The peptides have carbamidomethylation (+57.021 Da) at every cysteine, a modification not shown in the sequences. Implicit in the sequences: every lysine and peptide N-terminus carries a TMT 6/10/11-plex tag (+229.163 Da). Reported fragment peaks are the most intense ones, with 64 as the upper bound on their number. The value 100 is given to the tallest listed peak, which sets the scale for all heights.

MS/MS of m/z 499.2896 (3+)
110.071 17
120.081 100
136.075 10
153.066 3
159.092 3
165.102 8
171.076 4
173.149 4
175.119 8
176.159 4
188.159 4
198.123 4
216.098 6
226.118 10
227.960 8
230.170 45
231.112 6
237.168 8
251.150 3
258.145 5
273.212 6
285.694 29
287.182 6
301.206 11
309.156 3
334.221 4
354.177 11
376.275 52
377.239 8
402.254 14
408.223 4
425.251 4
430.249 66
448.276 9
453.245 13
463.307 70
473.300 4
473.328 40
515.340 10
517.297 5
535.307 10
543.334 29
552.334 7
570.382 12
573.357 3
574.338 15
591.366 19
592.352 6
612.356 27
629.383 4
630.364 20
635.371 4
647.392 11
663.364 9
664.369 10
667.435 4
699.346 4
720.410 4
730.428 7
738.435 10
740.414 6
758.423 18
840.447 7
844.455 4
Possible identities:
1. AEISQFQSK	near certain
Modifications: only the fixed ones | Molecular formula: C61[13C]8H112N14[15N]2O20 | Calculated monoisotopic mass: 1494.8448 Da | Share of listed intensity explained: 61% | Bonds covered: 8 of 8 | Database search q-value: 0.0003 | Protein match: Insulator binding factor 1, isoform A (Ibf1, Q9VHG5)
Explained peaks:
110.071 17 none
120.081 100 F immonium
136.075 10 none
153.066 3 none
159.092 3 none
165.102 8 none
171.076 4 none
173.149 4 none
175.119 8 none
176.159 4 none
188.159 4 none
198.123 4 none
216.098 6 int SQ
226.118 10 none
227.960 8 none
230.170 45 whole tag
231.112 6 none
237.168 8 none
251.150 3 none
258.145 5 none
273.212 6 a1
285.694 29 none
287.182 6 y3-H2O^2
301.206 11 b1
309.156 3 none
334.221 4 none
354.177 11 none
376.275 52 y1
377.239 8 none
402.254 14 a2
408.223 4 none
425.251 4 none
430.249 66 b2
448.276 9 none
453.245 13 none
463.307 70 y2
473.300 4 none
473.328 40 none
515.340 10 a3
517.297 5 none
535.307 10 none
543.334 29 b3
552.334 7 none
570.382 12 none
573.357 3 y3-H2O
574.338 15 y3-NH3
591.366 19 y3
592.352 6 none
612.356 27 b4-H2O
629.383 4 none
630.364 20 b4
635.371 4 none
647.392 11 none
663.364 9 none
664.369 10 none
667.435 4 none
699.346 4 none
720.410 4 none
730.428 7 a5
738.435 10 y4
740.414 6 b5-H2O
758.423 18 b5
840.447 7 none
844.455 4 none

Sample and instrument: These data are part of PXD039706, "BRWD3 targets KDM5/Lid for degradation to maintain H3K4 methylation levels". The sample originates from Drosophila melanogaster. Conditions of this sample: material: embryos; time: 18-24 h after egg laying; extract: anti-HA immunoprecipitation; mixed conditions: BRWD3-HA IP and Oregon-R control IP, 3 replicates each. Enzymatic digestion was performed using trypsin. The fragmentation method was HCD, and the measurements were made on Orbitrap Fusion.